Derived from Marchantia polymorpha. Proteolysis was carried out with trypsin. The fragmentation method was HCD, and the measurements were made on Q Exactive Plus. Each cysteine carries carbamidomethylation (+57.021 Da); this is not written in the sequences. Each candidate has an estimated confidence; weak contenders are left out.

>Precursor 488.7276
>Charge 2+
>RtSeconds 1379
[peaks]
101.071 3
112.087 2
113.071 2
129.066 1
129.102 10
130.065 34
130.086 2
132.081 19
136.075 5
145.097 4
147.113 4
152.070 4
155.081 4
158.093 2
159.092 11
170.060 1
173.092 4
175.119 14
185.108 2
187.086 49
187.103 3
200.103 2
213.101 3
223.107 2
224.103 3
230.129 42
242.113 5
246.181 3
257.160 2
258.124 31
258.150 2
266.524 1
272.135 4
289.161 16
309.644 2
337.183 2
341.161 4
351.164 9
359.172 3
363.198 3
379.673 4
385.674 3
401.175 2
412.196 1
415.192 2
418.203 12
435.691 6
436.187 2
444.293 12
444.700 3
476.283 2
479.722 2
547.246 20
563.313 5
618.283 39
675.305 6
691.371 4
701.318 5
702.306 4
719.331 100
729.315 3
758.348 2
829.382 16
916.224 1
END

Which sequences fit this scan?
AWTAEENR
Reliability: firm, 99%

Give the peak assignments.
112.087 [imm. R-NH3]; 145.097 [internal-TA-CO]; 155.081 [internal-TA-H2O]; 158.093 [y1-NH3]; 159.092 [imm. W]; 173.092 [internal-TA]; 175.119 [y1]; 230.129 [a2]; 258.124 [b2]; 272.135 [y2-NH3]; 289.161 [y2]; 309.644 [y5 2+]; 341.161 [b3-H2O]; 351.164 [y6-H2O 2+]; 359.172 [b3]; 401.175 [y3-NH3]; 412.196 [b4-H2O]; 418.203 [y3]; 444.700 [y7-NH3 2+]; 479.722 [precursor-H2O 2+]; 547.246 [y4]; 618.283 [y5]; 701.318 [y6-H2O]; 702.306 [y6-NH3]; 719.331 [y6]

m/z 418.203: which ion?
That peak, m/z 418.203, is y3: the last 3 residues (ENR), charge 1+.